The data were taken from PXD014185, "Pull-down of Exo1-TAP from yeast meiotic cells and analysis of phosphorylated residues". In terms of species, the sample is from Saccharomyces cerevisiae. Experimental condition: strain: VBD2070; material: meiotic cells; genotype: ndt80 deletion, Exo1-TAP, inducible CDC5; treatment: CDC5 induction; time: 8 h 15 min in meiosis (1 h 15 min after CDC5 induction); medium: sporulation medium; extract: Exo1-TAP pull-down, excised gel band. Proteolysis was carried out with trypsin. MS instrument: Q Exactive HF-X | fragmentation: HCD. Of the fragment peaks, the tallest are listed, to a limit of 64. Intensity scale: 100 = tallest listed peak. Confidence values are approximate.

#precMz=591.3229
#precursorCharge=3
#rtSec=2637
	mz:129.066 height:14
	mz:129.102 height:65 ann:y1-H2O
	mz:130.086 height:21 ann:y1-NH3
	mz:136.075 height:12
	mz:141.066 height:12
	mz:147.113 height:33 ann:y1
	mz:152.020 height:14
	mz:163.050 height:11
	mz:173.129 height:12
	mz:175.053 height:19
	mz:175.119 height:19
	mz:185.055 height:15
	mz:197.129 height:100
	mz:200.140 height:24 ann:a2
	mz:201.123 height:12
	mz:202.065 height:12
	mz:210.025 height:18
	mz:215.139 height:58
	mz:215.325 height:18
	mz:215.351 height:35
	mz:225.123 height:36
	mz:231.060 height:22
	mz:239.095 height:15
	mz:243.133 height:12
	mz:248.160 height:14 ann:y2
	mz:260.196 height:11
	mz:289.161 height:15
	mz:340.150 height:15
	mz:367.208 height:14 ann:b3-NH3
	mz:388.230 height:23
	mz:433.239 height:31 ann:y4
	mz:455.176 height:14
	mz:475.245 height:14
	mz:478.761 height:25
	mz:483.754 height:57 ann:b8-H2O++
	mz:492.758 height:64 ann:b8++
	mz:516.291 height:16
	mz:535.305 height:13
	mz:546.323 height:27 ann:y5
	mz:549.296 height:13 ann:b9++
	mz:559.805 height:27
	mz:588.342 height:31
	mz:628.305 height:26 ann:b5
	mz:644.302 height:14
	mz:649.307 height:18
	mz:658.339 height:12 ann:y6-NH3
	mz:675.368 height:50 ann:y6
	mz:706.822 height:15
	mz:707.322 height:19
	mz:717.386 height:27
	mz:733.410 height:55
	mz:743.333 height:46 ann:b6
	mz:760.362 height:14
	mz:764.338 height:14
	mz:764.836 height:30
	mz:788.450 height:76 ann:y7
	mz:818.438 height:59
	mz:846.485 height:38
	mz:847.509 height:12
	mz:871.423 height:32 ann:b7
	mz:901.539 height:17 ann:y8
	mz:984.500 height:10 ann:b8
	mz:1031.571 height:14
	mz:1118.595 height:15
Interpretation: NIREDDKLLELGQTK 99%
Share of listed intensity explained: 38%; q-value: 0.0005; From protein: Eisosome protein 1 (EIS1, Q05050); Organism: Saccharomyces cerevisiae; Residues whose order the peaks leave open: N1-D5, G12-Q13